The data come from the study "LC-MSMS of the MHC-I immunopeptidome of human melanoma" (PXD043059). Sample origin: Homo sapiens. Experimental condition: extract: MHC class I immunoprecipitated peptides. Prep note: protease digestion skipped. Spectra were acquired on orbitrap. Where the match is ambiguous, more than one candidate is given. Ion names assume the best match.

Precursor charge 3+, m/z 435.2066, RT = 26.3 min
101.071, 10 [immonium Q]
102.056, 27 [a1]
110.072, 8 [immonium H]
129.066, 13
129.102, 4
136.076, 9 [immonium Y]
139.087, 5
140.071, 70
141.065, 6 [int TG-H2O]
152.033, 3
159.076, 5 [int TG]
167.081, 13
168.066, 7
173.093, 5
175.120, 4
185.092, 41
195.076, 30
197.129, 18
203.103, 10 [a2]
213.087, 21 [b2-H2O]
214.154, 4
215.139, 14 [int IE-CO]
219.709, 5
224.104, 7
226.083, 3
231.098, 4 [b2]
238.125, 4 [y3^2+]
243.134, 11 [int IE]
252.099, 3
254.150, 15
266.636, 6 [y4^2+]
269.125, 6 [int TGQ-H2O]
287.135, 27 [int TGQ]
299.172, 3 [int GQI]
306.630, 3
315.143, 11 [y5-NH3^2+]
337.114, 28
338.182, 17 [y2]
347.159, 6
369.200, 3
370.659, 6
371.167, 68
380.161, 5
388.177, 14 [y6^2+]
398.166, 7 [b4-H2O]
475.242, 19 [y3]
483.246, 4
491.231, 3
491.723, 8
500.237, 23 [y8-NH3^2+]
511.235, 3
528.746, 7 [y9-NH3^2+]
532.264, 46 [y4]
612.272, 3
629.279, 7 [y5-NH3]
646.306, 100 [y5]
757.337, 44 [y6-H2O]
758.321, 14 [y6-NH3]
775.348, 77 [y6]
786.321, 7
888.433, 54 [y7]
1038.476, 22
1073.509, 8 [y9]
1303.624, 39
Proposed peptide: ETGQIENGHRY - high
Modified residues: none | Monoisotopic mass: 1302.5953 Da | Mass error: +2.1 ppm | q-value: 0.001